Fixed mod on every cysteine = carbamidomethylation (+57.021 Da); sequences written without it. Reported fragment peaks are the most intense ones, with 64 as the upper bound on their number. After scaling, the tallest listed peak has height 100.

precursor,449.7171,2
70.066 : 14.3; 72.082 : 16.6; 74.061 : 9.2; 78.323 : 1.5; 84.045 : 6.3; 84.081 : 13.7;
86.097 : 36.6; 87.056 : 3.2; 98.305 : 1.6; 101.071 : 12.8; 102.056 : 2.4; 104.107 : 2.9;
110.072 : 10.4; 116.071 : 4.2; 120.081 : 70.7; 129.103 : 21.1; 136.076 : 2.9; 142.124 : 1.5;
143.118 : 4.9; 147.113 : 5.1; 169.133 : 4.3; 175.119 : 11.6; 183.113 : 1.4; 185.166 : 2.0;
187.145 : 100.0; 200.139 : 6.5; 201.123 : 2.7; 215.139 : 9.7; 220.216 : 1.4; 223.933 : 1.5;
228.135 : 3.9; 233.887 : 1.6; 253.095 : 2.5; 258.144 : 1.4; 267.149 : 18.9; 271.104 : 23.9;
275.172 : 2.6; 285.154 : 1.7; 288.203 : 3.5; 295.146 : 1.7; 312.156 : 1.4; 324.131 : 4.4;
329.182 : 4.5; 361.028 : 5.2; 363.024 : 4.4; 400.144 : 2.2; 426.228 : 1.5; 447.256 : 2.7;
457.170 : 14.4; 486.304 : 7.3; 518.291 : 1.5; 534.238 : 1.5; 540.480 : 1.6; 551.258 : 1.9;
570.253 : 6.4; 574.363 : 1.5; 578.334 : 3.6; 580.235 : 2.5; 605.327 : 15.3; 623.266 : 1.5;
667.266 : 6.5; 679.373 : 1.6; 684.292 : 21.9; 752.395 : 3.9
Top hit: TINIGEHD
Assignment confidence: 0.99
Modifications: none; Calculated mass: 897.4192 Da; Intensity explained: 49%; Bonds covered: 5 of 7; From protein: Pollen Ole e 1 allergen and extensin family protein (At2g34700, A0A178W0Z3); Location: 151-158; Organism: Arabidopsis thaliana; Termini: one end was not made by the enzyme; Residues the ladder does not order: T1-I2, H7-D8
Assignments:
70.066 : 14.3 [unknown]; 72.082 : 16.6 [unknown]; 74.061 : 9.2 [a1+]; 78.323 : 1.5 [unknown]; 84.045 : 6.3 [E-H2O immonium]; 84.081 : 13.7 [unknown];
86.097 : 36.6 [L/I immonium]; 87.056 : 3.2 [N immonium]; 98.305 : 1.6 [unknown]; 101.071 : 12.8 [unknown]; 102.056 : 2.4 [E immonium]; 104.107 : 2.9 [unknown];
110.072 : 10.4 [H immonium]; 116.071 : 4.2 [unknown]; 120.081 : 70.7 [unknown]; 129.103 : 21.1 [unknown]; 136.076 : 2.9 [unknown]; 142.124 : 1.5 [unknown];
143.118 : 4.9 [unknown]; 147.113 : 5.1 [unknown]; 169.133 : 4.3 [unknown]; 175.119 : 11.6 [unknown]; 183.113 : 1.4 [unknown]; 185.166 : 2.0 [unknown];
187.145 : 100.0 [a2+]; 200.139 : 6.5 [int(IN-CO)]; 201.123 : 2.7 [unknown]; 215.139 : 9.7 [b2+]; 220.216 : 1.4 [unknown]; 223.933 : 1.5 [unknown];
228.135 : 3.9 [int(IN)]; 233.887 : 1.6 [unknown]; 253.095 : 2.5 [y2-H2O+]; 258.144 : 1.4 [unknown]; 267.149 : 18.9 [unknown]; 271.104 : 23.9 [y2+];
275.172 : 2.6 [unknown]; 285.154 : 1.7 [int(NIG)]; 288.203 : 3.5 [unknown]; 295.146 : 1.7 [unknown]; 312.156 : 1.4 [b3-NH3+]; 324.131 : 4.4 [int(GEH)];
329.182 : 4.5 [b3+]; 361.028 : 5.2 [unknown]; 363.024 : 4.4 [unknown]; 400.144 : 2.2 [y3+]; 426.228 : 1.5 [unknown]; 447.256 : 2.7 [unknown];
457.170 : 14.4 [y4+]; 486.304 : 7.3 [unknown]; 518.291 : 1.5 [unknown]; 534.238 : 1.5 [unknown]; 540.480 : 1.6 [unknown]; 551.258 : 1.9 [unknown];
570.253 : 6.4 [y5+]; 574.363 : 1.5 [unknown]; 578.334 : 3.6 [unknown]; 580.235 : 2.5 [unknown]; 605.327 : 15.3 [unknown]; 623.266 : 1.5 [unknown];
667.266 : 6.5 [y6-NH3+]; 679.373 : 1.6 [unknown]; 684.292 : 21.9 [y6+]; 752.395 : 3.9 [unknown]

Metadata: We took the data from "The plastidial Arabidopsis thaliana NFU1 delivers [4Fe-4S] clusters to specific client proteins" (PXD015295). The specimen is from Arabidopsis thaliana. Sample conditions: material: seedlings; time: 14 days; extract: anti-GFP co-immunoprecipitate. The peptides come from proteins digested with trypsin. Instrument | Q Exactive. Note that fragments of known charge are reported as if singly charged.